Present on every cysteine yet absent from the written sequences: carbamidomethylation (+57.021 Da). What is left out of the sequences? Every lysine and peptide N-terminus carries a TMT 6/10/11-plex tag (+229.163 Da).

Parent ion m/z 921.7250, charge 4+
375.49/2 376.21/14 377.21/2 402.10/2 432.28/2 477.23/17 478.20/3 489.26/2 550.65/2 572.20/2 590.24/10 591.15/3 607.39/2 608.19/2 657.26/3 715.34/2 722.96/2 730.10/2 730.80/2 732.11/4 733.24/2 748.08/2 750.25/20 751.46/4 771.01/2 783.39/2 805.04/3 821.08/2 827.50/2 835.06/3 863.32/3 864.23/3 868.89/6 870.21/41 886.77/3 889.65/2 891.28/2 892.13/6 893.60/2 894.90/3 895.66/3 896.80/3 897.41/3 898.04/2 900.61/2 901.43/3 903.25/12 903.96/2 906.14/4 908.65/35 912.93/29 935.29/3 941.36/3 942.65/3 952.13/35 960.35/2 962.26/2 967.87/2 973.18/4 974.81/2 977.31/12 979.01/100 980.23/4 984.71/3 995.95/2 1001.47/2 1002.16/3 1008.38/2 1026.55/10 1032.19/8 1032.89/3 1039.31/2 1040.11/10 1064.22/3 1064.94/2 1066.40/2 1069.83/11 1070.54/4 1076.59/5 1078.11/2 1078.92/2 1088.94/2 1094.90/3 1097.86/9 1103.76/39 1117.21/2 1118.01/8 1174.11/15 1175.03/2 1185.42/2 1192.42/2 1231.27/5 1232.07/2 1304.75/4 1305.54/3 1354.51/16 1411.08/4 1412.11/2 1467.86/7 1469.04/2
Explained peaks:
376.21 y1
377.21 y1 isotope
402.10 b2
477.23 y2
478.20 y2 isotope
590.24 y3
591.15 y3 isotope
750.25 y4
863.32 y5
908.65 b14^2
952.13 b15^2
977.31 y6
1076.59 y7
1174.11 b19^2
1304.75 b21^2
1354.51 b22^2
1411.08 b23^2
1467.86 b24^2
Hits:
  GDPPQLSNSEEREFSPSFINFVNLCLTK, confident
PTMs: only the fixed ones | Molecular formula: C158[13C]8H257N39[15N]2O51S | Calculated monoisotopic mass: 3682.8707 Da | Precursor error: +0.1 ppm | Taxon: Mus musculus | Observed mass: 3682.871 Da | Residues the ladder does not order: G1-D2, P3-F14, P16-I19, N20-F21

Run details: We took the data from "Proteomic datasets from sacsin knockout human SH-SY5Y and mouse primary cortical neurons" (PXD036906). Source species: Mus musculus. The peptides come from proteins digested with trypsin. The fragmentation method was CID. Fragments were measured at unit resolution, so match them within 0.5 m/z.